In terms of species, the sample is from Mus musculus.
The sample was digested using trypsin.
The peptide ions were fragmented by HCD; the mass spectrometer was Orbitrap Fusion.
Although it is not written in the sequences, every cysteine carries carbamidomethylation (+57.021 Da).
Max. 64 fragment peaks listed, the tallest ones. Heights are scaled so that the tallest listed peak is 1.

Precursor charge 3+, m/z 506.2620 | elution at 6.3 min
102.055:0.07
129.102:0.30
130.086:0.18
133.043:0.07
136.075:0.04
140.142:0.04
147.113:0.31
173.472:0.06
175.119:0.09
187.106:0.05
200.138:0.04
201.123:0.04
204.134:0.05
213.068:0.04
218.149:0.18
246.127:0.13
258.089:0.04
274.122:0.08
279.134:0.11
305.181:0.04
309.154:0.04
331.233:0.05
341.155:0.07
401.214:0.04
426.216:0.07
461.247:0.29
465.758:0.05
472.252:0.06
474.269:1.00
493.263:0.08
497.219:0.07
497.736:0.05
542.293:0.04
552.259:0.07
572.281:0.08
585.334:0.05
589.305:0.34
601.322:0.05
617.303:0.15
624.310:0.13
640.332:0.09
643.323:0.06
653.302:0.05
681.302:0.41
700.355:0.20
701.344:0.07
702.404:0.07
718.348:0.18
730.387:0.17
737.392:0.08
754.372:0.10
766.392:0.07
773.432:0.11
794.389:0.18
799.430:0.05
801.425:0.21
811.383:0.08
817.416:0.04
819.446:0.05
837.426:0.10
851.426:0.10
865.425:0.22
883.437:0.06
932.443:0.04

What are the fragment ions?
175.119	y1
461.247	y4
589.305	y5
718.348	y6
817.416	y7
932.443	y8
401.214	b3
472.252	b4
585.334	b5
799.430	b7
572.281	y5-NH3
542.293	int(K(gg)AID)
102.055	imm E

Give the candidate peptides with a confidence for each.
  GTK(gg)AIDVEQGQTR: 99%
Likely co-fragmented peptide: RFTM(ox)ELAK [z=2] - y1 147.113, y2 218.149, y3 331.233, b4 552.259, b5 681.302, b6 794.389, b7 865.425